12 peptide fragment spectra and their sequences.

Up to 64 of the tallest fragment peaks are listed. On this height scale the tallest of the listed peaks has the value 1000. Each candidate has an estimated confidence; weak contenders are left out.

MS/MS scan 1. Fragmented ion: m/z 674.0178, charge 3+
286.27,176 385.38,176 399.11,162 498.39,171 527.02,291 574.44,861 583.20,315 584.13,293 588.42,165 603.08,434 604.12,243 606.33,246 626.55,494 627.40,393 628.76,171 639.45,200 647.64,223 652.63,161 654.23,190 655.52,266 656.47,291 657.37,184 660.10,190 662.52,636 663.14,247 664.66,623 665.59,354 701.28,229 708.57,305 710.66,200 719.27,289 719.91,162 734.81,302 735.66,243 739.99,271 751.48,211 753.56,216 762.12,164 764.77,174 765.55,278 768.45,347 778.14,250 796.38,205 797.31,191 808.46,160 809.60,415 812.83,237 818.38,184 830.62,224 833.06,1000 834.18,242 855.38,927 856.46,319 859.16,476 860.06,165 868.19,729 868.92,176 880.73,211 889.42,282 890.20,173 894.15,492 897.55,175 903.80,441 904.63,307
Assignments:
y5: 583.20
y6: 654.23
y7: 768.45
y8: 855.38
y15^2+: 762.12
y17^2+: 868.19
b2: 286.27
b3: 385.38
b4: 498.39
b6: 626.55
b17^2+: 894.15
b11-18^2+: 574.44
y16^2+ or b8-18: 818.38
y8 13C: 856.46
Hits: {"WVVIGAPLDTLSNAEGYSK": "fairly confident, 90%"}
Calculated mass: 2019.0313 Da

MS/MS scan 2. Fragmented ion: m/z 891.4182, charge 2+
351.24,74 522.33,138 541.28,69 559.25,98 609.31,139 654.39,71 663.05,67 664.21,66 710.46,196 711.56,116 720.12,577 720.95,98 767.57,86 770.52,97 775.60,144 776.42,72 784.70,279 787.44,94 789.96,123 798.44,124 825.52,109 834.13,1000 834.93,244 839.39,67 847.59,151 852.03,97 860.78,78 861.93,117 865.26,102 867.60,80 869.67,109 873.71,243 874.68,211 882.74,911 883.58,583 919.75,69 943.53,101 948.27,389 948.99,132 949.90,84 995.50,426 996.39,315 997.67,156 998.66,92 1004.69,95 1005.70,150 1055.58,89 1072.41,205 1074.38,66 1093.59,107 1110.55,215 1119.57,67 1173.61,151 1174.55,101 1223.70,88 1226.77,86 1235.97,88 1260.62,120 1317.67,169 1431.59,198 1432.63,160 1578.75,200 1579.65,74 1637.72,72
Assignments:
y3: 351.24
y5: 522.33
y6: 609.31
y7: 710.46
y8: 839.39
y9: 995.50
y10: 1110.55
y11: 1223.70
y12^2+: 663.05
y13^2+: 720.12
y14^2+: 784.70
y15^2+: 834.13
b5: 559.25
b7: 787.44
b8: 943.53
b9: 1072.41
b10: 1173.61
b11: 1260.62
b12: 1317.67
b13: 1431.59
b14: 1578.75
b14^2+: 789.96
y10-17: 1093.59
b5-18: 541.28
b6-18: 654.39
b9-17: 1055.58
precursor-18^2+: 882.74
y7 13C: 711.56
y9 13C: 996.39
b10 13C: 1174.55
b13 13C: 1432.63
b14 13C: 1579.65
Hits: {"DVENTIDRETSGNFGK": "confident, 99%"}
Calculated mass: 1780.8228 Da

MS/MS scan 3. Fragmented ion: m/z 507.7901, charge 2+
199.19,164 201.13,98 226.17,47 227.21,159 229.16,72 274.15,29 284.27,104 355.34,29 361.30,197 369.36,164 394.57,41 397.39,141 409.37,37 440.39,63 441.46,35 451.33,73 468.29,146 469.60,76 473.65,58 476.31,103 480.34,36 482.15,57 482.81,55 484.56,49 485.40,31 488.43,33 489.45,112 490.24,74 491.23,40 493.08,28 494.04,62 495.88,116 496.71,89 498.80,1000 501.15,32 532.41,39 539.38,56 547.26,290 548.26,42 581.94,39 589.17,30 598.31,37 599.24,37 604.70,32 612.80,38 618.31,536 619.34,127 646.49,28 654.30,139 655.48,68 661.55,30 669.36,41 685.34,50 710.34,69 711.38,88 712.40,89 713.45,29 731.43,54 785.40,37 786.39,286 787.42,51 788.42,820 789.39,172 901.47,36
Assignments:
y2: 361.30
y3: 476.31
y4: 547.26
y4^2+: 274.15
y5: 618.31
y6: 731.43
y7: 788.42
y8: 901.47
b2: 227.21
b3: 284.27
b4: 397.39
b5: 468.29
b6: 539.38
b7: 654.30
a2: 199.19
a5: 440.39
precursor-18^2+: 498.80
y4 13C: 548.26
y5 13C: 619.34
b7 13C: 655.48
y7 13C: 789.39
Hits: {"LLGLAADWR": "confident, 99%"}
Calculated mass: 1013.5658 Da

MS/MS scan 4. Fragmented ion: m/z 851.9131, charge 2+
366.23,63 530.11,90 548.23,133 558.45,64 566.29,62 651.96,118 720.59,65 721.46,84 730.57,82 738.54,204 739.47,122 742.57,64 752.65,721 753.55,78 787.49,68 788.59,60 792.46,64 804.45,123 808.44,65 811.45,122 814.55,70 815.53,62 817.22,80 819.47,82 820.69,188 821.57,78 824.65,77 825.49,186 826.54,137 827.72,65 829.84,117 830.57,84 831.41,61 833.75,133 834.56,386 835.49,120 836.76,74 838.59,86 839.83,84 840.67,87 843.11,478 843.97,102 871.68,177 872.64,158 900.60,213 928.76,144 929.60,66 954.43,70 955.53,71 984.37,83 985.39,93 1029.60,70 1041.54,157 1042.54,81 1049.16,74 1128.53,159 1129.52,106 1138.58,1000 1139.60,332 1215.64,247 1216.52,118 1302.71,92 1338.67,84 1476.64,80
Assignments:
y6: 738.54
y7: 825.49
y8: 954.43
y9: 1041.54
y10: 1128.53
y11: 1215.64
y13: 1476.64
y7-17: 808.44
b5-17: 558.45
y6-17 or a7: 721.46
precursor-18^2+: 843.11
y6 13C: 739.47
y9 13C: 1042.54
y10 13C: 1129.52
y11 13C: 1216.52
Hits: {"ILNFSSSESDFDLTK": "confident, 99%"}
Calculated mass: 1701.8097 Da

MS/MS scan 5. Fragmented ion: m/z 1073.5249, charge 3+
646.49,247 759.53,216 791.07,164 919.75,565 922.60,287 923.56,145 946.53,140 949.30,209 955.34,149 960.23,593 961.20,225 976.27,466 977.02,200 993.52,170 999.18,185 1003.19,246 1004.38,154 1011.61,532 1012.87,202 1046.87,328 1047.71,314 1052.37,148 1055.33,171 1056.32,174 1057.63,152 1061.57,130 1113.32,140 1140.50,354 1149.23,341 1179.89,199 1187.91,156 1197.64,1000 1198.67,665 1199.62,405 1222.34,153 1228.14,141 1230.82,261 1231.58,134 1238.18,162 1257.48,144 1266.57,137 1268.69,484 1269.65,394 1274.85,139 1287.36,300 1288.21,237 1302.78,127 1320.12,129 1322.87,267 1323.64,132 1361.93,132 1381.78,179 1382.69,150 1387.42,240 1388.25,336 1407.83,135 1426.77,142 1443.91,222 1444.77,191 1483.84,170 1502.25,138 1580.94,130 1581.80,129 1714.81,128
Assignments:
y6: 646.49
y7: 759.53
y8: 922.60
y9: 993.52
y10: 1140.50
y11: 1197.64
y12: 1268.69
y13: 1381.78
b14: 1580.94
b14^2+: 791.07
b17^2+: 919.75
b18^2+: 976.27
b19^2+: 1011.61
b22^2+: 1149.23
b23^2+: 1230.82
b24^2+: 1287.36
b25^2+: 1322.87
b26^2+: 1387.42
b27^2+: 1443.91
y8 13C: 923.56
y11 13C: 1198.67
y12 13C: 1269.65
y13 13C: 1382.69
Hits: {"VLTEAGTKEDEYMIGEAIAGM(ox)AYLAELDAK": "fairly confident, 90%"}
Calculated mass: 3217.5410 Da

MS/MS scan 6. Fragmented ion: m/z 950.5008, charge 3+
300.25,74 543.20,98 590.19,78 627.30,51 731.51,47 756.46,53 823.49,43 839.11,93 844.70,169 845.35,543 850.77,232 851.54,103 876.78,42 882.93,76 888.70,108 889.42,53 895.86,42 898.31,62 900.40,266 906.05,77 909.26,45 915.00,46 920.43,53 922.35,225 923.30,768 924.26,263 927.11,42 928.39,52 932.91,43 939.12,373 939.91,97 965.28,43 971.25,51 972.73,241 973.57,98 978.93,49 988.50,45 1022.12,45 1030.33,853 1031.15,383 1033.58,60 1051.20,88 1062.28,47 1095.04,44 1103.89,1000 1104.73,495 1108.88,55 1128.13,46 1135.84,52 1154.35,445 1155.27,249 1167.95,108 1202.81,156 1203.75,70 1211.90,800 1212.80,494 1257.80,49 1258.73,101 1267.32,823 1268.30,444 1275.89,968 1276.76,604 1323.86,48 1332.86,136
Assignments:
y15^2+: 923.30
y16^2+: 972.73
y17^2+: 1030.33
y18^2+: 1103.89
y19^2+: 1154.35
y20^2+: 1211.90
y21^2+: 1275.89
y22^3+: 888.70
b2: 300.25
b4: 543.20
b5-17: 627.30
b7-17: 889.42
b8-17: 988.50
y21^3+ or y6: 850.77
b20^2+ or y20-18^2+: 1202.81
Hits: {"WLQDTFDVPLVIQLTDDEKFLWK": "confident, 99%"}
Calculated mass: 2848.4687 Da

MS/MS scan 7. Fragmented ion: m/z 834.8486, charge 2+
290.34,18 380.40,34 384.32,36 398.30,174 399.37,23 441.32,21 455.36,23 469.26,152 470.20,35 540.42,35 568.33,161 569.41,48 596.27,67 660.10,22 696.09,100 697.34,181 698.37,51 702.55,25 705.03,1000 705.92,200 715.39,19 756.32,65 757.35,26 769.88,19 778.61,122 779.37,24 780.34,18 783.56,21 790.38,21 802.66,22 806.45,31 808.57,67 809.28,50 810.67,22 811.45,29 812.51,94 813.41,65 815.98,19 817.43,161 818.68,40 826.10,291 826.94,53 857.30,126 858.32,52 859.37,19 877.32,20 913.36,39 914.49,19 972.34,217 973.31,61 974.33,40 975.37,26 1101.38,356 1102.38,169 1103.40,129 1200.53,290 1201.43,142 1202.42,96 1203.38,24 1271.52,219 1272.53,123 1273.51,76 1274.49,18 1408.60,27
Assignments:
y4: 596.27
y5: 756.32
y6: 857.30
y7: 972.34
y8: 1101.38
y9: 1200.53
y10: 1271.52
y11: 1408.60
y11^2+: 705.03
y12^2+: 778.61
b3: 398.30
b4: 469.26
b5: 568.33
b6: 697.34
b7: 812.51
b8: 913.36
a4: 441.32
a5: 540.42
precursor-18^2+: 826.10
b3 13C: 399.37
b4 13C: 470.20
b5 13C: 569.41
b6 13C: 698.37
y5 13C: 757.35
y6 13C: 858.32
b8 13C: 914.49
y7 13C: 973.31
y8 13C: 1102.38
y9 13C: 1201.43
y10 13C: 1272.53
Hits: {"IFHAVEDTC(cam)C(cam)C(cam)TR": "confident, 99%"}
Calculated mass: 1667.6854 Da

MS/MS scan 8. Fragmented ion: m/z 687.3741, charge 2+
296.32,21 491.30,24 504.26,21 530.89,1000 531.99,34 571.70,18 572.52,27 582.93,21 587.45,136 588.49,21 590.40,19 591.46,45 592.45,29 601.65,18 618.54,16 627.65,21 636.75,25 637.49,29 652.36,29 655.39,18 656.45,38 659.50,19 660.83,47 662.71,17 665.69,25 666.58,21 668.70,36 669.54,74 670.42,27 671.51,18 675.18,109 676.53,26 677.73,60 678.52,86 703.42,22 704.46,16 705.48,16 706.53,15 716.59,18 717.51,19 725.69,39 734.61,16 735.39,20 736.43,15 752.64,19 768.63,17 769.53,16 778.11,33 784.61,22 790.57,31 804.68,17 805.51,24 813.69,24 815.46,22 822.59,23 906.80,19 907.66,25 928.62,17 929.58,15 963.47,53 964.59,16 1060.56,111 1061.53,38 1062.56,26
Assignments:
y6: 703.42
y8: 963.47
y9: 1060.56
y9^2+: 530.89
y10^2+: 587.45
b7: 784.61
b3-18: 296.32
precursor-18^2+: 678.52
y8 13C: 964.59
y9 13C: 1061.53
Hits: {"LSLPPYLTNEAR": "fairly confident, 90%"}
Calculated mass: 1372.7351 Da

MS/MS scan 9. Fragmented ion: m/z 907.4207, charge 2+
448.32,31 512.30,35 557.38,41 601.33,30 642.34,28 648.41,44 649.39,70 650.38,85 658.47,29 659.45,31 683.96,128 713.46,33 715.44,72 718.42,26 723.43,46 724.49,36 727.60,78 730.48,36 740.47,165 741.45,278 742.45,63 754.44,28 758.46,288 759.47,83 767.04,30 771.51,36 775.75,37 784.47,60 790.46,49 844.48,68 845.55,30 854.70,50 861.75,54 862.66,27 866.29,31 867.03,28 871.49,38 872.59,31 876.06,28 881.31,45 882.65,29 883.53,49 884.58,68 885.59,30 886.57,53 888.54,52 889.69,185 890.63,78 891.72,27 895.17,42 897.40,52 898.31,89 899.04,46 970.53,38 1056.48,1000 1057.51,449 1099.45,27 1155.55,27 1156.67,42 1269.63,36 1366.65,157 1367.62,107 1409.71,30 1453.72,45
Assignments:
y5: 601.33
y6: 658.47
y7: 715.44
y8: 844.48
y10: 1056.48
y11: 1155.55
y12: 1269.63
y13: 1366.65
y13^2+: 683.96
y14: 1453.72
y15^2+: 784.47
b4: 448.32
b6: 659.45
b7: 758.46
b9: 970.53
b11: 1156.67
b14: 1409.71
b6-17: 642.34
b7-18: 740.47
b7-17: 741.45
a7: 730.48
precursor-18^2+: 898.31
b7-17 13C: 742.45
b7 13C: 759.47
y8 13C: 845.55
y10 13C: 1057.51
y13 13C: 1367.62
Hits: {"FVNSPNVPDEGGPVDDR": "confident, 99%"}
Calculated mass: 1812.8279 Da

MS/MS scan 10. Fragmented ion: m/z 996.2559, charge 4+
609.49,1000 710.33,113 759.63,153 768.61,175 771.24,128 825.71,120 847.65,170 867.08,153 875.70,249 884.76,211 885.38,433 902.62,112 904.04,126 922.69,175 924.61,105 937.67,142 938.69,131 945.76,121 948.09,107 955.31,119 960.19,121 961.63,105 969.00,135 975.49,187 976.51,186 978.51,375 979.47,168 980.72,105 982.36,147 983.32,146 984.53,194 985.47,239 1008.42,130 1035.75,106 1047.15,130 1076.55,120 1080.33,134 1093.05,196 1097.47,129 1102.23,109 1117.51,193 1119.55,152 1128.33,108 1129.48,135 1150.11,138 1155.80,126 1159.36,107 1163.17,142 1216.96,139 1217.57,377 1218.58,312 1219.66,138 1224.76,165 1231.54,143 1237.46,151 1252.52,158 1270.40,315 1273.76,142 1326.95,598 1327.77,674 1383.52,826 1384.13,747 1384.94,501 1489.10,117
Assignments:
y10: 1217.57
y10^2+: 609.49
y17^2+: 985.47
y18^2+: 1035.75
y19^2+: 1117.51
y22^2+: 1273.76
b14^2+: 768.61
b16^2+: 875.70
b23^2+: 1270.40
b24^2+: 1326.95
b25^2+: 1383.52
y10 13C: 1218.58
Hits: {"LLSALHNIDPQSFVITYTDTHGDLLPINNNENFQK": "fairly confident, 90%"}
Calculated mass: 3980.9908 Da

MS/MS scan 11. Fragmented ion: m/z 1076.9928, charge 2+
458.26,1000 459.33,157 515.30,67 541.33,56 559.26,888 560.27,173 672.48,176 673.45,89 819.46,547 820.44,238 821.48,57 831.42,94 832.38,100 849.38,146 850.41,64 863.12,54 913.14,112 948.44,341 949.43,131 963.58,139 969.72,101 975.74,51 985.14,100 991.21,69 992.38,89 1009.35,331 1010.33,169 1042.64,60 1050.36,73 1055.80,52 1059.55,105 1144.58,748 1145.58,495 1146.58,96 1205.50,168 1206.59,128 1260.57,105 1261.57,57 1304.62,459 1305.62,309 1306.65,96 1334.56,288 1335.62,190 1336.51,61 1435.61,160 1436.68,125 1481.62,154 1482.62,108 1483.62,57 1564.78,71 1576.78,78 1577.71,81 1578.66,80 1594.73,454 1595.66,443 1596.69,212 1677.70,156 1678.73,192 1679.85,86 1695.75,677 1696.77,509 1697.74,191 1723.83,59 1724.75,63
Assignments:
y4: 458.26
y5: 559.26
y6: 672.48
y7: 819.46
y8: 948.44
y10: 1144.58
y11: 1304.62
y12: 1435.61
y14: 1723.83
y15^2+: 913.14
y16^2+: 969.72
b7: 849.38
b8: 1009.35
b10: 1205.50
b11: 1334.56
b12: 1481.62
b13: 1594.73
b14: 1695.75
y5-18: 541.33
y9-18^2+: 515.30
b7-18: 831.42
b7-17: 832.38
b8-17: 992.38
b13-18: 1576.78
b14-18: 1677.70
b14-17: 1678.73
y4 13C: 459.33
y5 13C: 560.27
y6 13C: 673.45
y7 13C: 820.44
b7 13C: 850.41
y8 13C: 949.43
b8 13C: 1010.33
y10 13C: 1145.58
b10 13C: 1206.59
y11 13C: 1305.62
b11 13C: 1335.62
y12 13C: 1436.68
b12 13C: 1482.62
b13 13C: 1595.66
b14-17 13C: 1679.85
b14 13C: 1696.77
y14 13C: 1724.75
Hits: {"SQITC(cam)QMC(cam)PVEFITPGER": "confident, 99%"}
Calculated mass: 2151.9751 Da

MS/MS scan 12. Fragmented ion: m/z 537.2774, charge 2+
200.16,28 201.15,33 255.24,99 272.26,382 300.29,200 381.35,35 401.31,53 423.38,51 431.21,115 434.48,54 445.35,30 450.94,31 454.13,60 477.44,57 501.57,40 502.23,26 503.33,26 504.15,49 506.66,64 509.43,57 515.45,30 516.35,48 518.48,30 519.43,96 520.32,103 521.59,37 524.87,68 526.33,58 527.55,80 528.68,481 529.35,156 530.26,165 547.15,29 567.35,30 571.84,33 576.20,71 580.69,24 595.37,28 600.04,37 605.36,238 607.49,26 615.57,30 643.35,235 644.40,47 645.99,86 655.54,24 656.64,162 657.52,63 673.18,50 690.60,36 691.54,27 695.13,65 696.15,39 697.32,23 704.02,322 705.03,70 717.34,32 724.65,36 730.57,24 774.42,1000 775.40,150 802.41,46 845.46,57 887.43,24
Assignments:
y3: 401.31
y4: 530.26
y5: 643.35
y6: 774.42
y7: 887.43
b2: 300.29
b3: 431.21
b6: 802.41
y2-17: 255.24
b4-18: 526.33
a4: 516.35
y2 or a2: 272.26
precursor-18^2+: 528.68
y5 13C: 644.40
y6 13C: 775.40
Hits: {"WIMLEEPR": "confident, 99%"}
Calculated mass: 1072.5376 Da

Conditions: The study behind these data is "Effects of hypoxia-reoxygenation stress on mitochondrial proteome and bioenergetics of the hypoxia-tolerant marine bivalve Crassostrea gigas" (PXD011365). The specimen is from Magallana gigas. Protease used: trypsin. Fragment tolerance: 0.5 m/z.